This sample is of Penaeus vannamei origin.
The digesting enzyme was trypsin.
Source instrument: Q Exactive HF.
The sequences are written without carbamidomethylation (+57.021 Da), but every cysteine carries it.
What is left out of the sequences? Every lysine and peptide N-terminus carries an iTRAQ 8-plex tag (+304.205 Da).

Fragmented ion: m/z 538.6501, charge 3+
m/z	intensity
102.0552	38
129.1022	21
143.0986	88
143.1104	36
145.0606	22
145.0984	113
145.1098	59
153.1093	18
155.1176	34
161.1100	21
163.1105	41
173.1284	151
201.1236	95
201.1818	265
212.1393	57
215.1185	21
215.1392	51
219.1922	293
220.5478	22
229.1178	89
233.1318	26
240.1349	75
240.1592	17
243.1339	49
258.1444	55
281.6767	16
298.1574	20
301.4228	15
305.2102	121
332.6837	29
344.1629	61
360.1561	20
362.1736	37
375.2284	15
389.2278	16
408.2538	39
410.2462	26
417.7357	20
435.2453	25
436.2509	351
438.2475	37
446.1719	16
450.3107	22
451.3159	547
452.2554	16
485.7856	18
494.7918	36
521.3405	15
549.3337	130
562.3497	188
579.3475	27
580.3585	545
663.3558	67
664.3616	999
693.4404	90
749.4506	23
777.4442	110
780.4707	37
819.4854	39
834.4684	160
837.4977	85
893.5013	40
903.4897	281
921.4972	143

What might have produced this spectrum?
  MLDIGSLEK	almost certain

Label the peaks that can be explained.
102.0552  Imm-E
145.0606  internal GS
173.1284  internal SL-CO
201.1236  internal SL
215.1392  internal LE-CO
229.1178  internal LD
240.1349  internal IGS-H2O
243.1339  internal LE
258.1444  internal IGS
281.6767  y2-H2O^2+
305.2102  whole tag
408.2538  a1
410.2462  y5-H2O^2+
436.2509  b1
451.3159  y1
521.3405  a2
549.3337  b2
562.3497  y2-H2O
580.3585  y2
664.3616  b3
693.4404  y3
749.4506  a4
777.4442  b4
780.4707  y4
819.4854  y5-H2O
834.4684  b5
837.4977  y5
893.5013  a6
903.4897  b6-H2O
921.4972  b6